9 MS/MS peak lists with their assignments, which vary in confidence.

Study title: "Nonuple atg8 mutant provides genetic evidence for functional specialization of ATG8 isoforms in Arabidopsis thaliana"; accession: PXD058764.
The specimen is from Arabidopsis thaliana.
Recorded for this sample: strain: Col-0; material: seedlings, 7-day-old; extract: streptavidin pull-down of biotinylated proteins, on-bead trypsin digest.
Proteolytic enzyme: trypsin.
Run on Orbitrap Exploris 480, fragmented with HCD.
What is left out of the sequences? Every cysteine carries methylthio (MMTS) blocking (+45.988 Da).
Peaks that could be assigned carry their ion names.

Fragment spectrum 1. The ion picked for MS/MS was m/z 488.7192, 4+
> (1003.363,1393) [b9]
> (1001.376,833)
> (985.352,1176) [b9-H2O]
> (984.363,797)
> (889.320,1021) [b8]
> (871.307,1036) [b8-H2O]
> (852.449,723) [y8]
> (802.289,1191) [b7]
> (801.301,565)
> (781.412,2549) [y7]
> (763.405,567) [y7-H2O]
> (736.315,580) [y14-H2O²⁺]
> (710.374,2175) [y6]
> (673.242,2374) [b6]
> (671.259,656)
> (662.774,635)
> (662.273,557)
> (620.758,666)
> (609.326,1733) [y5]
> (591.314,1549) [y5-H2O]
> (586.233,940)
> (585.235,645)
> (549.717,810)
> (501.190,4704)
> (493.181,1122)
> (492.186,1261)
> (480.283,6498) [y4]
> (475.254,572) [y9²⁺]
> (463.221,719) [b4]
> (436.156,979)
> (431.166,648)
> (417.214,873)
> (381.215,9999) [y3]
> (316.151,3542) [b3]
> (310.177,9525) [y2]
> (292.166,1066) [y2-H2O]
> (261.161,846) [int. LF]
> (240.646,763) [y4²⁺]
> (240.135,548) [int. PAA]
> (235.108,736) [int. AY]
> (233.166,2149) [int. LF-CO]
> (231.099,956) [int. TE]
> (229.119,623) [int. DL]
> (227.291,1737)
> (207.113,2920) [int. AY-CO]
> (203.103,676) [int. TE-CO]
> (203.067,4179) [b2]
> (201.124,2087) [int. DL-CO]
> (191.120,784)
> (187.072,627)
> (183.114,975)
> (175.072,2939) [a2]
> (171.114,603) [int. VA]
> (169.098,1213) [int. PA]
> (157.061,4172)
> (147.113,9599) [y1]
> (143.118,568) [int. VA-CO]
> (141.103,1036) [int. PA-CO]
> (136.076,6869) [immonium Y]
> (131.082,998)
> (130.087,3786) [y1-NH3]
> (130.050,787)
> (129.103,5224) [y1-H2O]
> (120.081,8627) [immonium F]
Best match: SDLFADESNPAATEVAYK with an aluminium ion in place of three protons (+23.958 Da); the site is not settled (highly likely, 90%)

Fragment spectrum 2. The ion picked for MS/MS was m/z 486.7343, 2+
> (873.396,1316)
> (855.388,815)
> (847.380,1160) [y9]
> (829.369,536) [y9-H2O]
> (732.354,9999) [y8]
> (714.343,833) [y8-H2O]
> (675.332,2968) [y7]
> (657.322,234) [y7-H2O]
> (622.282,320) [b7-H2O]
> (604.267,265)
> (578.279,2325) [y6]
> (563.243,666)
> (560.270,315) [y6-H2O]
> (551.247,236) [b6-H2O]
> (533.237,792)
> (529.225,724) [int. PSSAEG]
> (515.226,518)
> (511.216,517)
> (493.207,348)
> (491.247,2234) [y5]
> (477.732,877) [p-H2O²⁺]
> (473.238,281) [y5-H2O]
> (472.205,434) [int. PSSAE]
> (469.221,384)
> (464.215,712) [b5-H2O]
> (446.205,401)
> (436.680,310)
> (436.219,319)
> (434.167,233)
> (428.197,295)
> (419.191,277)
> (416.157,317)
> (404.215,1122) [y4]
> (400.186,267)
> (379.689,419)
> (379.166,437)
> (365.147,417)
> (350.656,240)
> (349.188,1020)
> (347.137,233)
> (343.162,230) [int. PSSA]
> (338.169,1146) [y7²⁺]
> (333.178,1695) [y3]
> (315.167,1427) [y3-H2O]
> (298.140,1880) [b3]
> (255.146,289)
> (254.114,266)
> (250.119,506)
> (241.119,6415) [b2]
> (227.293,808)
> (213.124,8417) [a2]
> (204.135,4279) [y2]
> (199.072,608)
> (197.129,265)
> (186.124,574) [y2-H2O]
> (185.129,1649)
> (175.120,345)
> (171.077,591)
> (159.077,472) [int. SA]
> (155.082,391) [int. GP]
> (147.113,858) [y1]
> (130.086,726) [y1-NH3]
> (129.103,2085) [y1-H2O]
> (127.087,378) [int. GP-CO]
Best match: [Delta:H(2)C(2)]-VDGPSSAEGK (more likely than not, 75%)

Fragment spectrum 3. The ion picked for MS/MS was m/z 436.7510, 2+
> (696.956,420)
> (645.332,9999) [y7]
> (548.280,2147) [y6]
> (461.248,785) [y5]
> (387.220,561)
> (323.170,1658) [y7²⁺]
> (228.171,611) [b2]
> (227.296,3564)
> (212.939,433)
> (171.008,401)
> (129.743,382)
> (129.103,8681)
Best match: KVPSATGGR (highly likely, 85%)

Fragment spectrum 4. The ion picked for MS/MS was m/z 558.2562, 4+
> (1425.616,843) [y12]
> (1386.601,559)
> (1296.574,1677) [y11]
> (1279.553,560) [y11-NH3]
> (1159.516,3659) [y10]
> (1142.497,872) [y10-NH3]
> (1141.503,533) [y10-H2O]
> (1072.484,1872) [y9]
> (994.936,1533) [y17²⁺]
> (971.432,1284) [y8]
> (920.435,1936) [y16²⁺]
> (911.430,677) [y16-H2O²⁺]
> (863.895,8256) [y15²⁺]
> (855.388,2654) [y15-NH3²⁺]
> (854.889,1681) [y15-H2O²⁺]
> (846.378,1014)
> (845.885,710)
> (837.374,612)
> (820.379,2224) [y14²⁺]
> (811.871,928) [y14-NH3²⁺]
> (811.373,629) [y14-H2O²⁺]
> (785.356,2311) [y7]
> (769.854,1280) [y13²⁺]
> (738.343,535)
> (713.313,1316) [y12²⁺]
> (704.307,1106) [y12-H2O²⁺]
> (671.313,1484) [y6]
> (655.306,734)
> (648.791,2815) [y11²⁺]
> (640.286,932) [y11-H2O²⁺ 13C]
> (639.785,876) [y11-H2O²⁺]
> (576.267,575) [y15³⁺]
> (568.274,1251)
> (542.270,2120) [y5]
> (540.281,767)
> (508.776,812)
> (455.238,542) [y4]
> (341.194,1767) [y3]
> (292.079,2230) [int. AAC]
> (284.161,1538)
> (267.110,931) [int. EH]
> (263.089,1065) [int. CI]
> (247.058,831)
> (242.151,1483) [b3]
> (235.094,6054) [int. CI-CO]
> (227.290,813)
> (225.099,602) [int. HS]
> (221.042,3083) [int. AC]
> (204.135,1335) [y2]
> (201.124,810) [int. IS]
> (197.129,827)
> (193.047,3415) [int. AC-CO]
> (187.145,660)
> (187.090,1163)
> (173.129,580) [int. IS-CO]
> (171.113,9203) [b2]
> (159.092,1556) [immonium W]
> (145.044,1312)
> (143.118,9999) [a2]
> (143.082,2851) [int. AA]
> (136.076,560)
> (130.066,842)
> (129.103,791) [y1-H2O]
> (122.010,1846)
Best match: VAACISTIEHSTWNESNHGK (almost certain, 99%)

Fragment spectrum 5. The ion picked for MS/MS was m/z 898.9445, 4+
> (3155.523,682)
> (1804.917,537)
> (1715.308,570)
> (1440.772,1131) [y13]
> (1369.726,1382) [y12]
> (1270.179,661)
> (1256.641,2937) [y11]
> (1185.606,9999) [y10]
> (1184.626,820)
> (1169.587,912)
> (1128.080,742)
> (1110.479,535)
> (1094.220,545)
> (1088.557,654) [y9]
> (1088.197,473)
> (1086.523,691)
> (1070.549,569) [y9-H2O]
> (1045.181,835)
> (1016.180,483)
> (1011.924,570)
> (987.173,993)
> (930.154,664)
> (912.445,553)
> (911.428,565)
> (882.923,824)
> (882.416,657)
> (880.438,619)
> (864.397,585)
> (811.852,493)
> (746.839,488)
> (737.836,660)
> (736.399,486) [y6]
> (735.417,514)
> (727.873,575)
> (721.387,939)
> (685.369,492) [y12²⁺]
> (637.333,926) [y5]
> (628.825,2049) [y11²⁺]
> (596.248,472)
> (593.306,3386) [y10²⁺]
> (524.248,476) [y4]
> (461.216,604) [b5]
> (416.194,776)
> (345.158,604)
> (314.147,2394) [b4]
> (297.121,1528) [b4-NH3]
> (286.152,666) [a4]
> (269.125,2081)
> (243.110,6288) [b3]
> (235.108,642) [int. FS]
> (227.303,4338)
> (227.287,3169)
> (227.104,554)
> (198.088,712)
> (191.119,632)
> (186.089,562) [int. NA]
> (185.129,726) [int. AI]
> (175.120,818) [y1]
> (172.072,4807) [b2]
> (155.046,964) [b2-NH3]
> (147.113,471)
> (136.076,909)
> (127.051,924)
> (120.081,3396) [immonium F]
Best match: GNAAFSSGDFTTAINHFTEAIALAPTNHVLFSN[Deamidated]R (highly likely, 85%)

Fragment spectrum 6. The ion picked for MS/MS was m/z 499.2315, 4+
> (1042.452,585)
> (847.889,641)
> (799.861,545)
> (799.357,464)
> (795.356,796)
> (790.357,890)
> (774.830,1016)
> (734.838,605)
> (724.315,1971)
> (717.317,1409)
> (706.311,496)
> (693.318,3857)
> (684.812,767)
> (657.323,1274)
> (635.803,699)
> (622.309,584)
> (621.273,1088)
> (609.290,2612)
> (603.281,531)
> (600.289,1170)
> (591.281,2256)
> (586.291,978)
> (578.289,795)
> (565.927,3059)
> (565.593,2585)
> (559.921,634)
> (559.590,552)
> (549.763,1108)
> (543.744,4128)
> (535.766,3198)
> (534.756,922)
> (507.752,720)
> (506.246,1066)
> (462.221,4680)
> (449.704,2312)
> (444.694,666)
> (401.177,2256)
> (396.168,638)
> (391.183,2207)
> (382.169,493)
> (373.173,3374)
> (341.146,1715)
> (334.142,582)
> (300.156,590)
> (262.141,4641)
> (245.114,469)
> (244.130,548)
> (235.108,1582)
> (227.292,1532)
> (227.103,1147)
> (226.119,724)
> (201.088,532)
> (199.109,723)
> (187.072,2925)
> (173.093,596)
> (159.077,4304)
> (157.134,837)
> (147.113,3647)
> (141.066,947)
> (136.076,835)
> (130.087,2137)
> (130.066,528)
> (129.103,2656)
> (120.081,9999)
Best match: none found

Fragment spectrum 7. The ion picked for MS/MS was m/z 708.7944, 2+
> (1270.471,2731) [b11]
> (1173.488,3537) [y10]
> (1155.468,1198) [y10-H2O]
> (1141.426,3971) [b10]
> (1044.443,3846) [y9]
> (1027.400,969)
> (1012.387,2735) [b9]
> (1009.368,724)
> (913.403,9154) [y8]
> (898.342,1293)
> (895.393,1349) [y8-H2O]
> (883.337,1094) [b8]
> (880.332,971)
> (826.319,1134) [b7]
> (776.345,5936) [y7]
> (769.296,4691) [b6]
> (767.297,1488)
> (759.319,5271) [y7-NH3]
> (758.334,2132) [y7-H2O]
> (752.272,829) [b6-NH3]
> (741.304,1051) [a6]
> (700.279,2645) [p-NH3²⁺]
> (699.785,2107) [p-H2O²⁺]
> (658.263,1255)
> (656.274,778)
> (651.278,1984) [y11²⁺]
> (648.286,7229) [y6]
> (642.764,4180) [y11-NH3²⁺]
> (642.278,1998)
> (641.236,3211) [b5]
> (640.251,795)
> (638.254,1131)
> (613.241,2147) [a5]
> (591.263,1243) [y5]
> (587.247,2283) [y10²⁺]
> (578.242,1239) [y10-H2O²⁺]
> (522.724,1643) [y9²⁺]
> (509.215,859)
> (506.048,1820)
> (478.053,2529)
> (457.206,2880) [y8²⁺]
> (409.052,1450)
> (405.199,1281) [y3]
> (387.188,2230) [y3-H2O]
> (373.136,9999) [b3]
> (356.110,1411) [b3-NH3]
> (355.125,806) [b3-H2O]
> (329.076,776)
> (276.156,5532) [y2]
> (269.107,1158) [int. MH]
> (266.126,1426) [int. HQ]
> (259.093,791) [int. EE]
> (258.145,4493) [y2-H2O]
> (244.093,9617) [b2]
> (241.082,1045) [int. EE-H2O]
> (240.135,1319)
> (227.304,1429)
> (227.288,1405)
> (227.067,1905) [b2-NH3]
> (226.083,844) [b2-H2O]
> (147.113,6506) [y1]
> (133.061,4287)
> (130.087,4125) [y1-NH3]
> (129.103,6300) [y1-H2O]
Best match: DQEMHQGGEEEK (highly likely, 90%)

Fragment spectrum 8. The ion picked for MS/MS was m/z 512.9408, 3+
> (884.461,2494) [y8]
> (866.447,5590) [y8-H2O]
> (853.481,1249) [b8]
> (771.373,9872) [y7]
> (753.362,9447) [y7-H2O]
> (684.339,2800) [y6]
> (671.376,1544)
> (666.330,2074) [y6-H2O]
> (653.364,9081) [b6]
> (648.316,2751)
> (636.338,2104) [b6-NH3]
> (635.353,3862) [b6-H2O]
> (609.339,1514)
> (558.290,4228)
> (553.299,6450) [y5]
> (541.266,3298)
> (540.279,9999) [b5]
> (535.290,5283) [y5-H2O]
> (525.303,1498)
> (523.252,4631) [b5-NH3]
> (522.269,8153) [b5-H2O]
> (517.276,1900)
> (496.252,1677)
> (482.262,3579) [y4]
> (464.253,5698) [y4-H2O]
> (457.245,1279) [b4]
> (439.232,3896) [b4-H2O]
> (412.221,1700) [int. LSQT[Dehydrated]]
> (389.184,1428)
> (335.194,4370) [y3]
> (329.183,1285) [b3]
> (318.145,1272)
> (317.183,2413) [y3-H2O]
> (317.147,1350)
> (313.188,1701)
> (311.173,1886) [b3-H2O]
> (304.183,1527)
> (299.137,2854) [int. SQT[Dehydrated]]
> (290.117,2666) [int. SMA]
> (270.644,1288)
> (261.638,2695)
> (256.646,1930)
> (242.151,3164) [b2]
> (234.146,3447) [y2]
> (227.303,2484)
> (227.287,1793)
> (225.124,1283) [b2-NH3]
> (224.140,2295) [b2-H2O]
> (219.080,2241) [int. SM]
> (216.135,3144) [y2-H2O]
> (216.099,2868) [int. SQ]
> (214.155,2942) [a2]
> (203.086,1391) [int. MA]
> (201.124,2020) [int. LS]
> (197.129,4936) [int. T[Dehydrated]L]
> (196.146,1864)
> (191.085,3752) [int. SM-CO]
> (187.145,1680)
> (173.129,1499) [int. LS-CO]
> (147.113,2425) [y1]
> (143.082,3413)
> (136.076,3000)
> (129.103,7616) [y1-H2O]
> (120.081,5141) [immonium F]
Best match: QLSQT[Dehydrated]LISMAFTSK (highly likely, 85%)

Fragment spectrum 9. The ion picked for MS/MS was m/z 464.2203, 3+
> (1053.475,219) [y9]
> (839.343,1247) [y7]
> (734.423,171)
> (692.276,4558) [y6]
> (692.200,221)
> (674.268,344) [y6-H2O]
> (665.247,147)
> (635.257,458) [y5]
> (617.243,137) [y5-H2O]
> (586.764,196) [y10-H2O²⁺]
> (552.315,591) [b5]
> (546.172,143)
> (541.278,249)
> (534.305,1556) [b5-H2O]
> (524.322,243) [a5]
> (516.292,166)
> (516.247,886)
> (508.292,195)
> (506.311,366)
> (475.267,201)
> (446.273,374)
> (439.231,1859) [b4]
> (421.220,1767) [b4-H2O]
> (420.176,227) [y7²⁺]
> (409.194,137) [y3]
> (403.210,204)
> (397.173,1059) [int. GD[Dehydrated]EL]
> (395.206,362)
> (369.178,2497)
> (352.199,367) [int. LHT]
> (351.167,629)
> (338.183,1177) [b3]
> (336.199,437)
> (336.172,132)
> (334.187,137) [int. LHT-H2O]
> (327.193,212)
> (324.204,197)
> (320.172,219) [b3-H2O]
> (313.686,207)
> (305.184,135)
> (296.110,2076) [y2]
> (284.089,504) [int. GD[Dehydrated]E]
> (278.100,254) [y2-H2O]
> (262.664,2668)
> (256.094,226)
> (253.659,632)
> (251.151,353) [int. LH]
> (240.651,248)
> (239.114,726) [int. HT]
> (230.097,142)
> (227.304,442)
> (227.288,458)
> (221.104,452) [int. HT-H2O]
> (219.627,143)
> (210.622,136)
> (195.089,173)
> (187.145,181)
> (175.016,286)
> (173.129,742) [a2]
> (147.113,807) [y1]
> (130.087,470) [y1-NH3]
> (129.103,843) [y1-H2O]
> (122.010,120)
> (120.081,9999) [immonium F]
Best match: SLHTLFGD[Dehydrated]ELCK (about even, 45%); alternatively SLHTLFGDE[Dehydrated]LCK (about even, 45%)
Protein match: Albumin (ALB, P02769)
Position in protein: 89-100